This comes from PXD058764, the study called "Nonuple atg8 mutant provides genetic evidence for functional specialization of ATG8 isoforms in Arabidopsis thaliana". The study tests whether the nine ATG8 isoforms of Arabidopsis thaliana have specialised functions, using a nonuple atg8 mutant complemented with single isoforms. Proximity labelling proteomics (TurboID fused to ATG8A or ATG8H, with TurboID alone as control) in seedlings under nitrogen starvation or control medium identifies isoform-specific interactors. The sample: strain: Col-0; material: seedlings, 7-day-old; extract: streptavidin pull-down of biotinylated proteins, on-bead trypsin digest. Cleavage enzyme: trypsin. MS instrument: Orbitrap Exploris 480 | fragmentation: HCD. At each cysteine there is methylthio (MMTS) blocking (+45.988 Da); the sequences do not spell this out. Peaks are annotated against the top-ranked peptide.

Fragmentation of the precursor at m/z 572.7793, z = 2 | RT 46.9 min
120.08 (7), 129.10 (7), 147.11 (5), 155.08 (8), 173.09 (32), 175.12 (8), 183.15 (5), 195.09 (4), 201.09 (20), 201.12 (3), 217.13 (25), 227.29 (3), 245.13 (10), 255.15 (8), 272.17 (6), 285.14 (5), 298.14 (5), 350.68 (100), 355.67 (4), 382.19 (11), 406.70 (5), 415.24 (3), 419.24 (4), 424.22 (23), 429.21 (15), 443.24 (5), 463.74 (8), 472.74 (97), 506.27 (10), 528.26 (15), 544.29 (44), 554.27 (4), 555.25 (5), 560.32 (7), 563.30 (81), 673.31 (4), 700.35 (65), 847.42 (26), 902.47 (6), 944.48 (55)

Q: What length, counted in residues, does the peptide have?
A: The peptide has 10 residues.

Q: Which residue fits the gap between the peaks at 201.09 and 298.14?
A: A residue mass of 97.05, that of proline (P), matches the observed gap of 97.05.

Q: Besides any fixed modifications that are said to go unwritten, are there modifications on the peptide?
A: No.

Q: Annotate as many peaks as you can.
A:
| m/z | ion |
|---|---|
| 175.12 | y1+ |
| 272.17 | y2+ |
| 419.24 | y3+ |
| 506.27 | y4+ |
| 563.30 | y5+ |
| 700.35 | y6+ |
| 350.68 | y6++ |
| 847.42 | y7+ |
| 424.22 | y7++ |
| 944.48 | y8+ |
| 472.74 | y8++ |
| 201.09 | b2+ |
| 298.14 | b3+ |
| 255.15 | y2-NH3+ |
| 463.74 | y8-H2O++ |
| 528.26 | y9-H2O++ |
| 173.09 | a2+ |
| 195.09 | int(HG) |
| 217.13 | int(PF-CO) |
| 245.13 | int(PF) |
| 285.14 | int(FH) |
| 382.19 | int(PFH) |
| 673.31 | int(PFHGSF) |
| 120.08 | imm. F |

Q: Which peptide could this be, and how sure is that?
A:
1. AEPFHGSFPR (99%)

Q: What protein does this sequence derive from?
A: Acetyl-CoA carboxylase 1 (ACC1, Q38970), residues 754 to 763; number of other genes with the same peptide: 3.

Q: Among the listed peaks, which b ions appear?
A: b2 and b3.

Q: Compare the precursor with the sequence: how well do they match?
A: Since the calculated m/z is 572.7803, the error works out to -1.8 ppm.